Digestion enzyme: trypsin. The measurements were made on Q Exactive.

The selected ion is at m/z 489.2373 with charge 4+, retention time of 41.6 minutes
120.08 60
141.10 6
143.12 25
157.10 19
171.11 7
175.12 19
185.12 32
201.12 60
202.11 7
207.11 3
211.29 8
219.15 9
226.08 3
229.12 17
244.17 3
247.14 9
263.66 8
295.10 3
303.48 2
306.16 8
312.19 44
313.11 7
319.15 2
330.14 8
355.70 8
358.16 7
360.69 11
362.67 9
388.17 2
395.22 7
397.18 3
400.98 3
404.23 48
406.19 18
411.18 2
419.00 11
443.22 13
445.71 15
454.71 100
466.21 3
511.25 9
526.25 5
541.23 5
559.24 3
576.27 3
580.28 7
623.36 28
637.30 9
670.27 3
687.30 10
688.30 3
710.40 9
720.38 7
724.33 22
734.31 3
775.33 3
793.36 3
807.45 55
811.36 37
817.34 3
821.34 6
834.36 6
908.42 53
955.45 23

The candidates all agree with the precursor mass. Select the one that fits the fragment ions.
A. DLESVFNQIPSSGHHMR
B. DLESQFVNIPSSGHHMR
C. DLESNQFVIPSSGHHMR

DLESNQFVIPSSGHHMR, candidate C.

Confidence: 0.99
Fragment annotation:
ion	m/z
y8(2+)	454.71
immonium F	120.08
a2	201.12
y8	908.42
y7	811.36
y6	724.33
y1	175.12
y7(2+)	406.19
b2	229.12
y8-H2O(2+)	445.71
y3	443.22
b6	687.30
y9(2+)	511.25
int. FV	247.14
y5	637.30
int. FV-CO	219.15
y6(2+)	362.67
y2	306.16
int. SNQ	330.14
b3	358.16
y4	580.28
b7	834.36
b5-H2O	541.23
y7-H2O	793.36
b6-NH3	670.27
y7-H2O(2+)	397.18
b5	559.24
b7-NH3	817.34
y5(2+)	319.15
y8(3+)	303.48